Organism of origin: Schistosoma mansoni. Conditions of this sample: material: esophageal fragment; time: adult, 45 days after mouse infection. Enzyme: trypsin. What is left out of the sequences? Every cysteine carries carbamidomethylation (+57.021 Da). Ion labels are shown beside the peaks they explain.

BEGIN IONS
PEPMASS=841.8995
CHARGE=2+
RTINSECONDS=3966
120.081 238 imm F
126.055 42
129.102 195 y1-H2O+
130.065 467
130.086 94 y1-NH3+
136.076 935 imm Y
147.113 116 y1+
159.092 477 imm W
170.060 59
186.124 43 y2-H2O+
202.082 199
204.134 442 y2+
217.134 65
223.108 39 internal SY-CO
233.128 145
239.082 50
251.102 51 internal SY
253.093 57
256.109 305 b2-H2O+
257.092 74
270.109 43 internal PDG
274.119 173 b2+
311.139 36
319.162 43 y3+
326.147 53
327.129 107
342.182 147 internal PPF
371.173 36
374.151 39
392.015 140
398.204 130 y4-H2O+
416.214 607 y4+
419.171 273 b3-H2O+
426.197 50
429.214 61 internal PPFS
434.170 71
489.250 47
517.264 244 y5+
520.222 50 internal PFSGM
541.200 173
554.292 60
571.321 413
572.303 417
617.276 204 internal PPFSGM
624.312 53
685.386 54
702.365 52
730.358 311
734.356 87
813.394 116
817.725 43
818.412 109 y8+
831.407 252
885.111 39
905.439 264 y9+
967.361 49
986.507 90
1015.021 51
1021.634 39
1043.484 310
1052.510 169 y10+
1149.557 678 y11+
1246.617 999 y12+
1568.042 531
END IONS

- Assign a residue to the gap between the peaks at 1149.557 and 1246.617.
  Taking the difference yields 97.060, in agreement with proline (P), residue mass 97.053.

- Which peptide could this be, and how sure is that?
  WSYPPFSGMITPDGK
Probability: 0.99
Could also be: nothing close

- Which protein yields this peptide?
  N-acyl-aliphatic-L-amino acid amidohydrolase (C4Q2I8), residues 92 to 106; number of other genes with the same peptide: 1.